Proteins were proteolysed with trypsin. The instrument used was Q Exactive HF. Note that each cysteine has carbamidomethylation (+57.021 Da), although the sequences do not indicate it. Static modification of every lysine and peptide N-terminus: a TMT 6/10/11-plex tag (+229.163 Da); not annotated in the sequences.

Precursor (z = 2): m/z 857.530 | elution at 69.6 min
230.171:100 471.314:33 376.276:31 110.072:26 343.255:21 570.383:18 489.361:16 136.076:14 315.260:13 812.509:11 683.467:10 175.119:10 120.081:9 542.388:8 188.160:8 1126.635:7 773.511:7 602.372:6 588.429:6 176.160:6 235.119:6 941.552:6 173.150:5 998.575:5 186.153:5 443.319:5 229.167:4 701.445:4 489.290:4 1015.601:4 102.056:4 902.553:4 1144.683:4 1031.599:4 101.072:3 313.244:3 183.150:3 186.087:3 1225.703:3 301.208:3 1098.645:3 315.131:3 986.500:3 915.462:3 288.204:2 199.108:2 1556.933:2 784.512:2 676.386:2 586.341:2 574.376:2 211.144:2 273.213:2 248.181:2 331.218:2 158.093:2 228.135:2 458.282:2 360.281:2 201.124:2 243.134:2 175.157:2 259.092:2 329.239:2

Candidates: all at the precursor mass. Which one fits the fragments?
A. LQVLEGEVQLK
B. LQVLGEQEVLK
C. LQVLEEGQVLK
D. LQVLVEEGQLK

Candidate C: LQVLEEGQVLK.

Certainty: firm
Interpreted peaks:
mz,ion
376.276,y1
489.361,y2
588.429,y3
773.511,y5
902.553,y6
1031.599,y7
1144.683,y8
343.255,b1
471.314,b2
570.383,b3
683.467,b4
812.509,b5
941.552,b6
998.575,b7
1126.635,b8
1225.703,b9
315.260,a1
443.319,a2
542.388,a3
784.512,a5
1098.645,a8
158.093,int. GQ-CO
186.087,int. GQ
228.135,int. QV
243.134,int. LE
259.092,int. EE
315.131,int. EGQ
101.072,imm Q
102.056,imm E
230.171,intact tag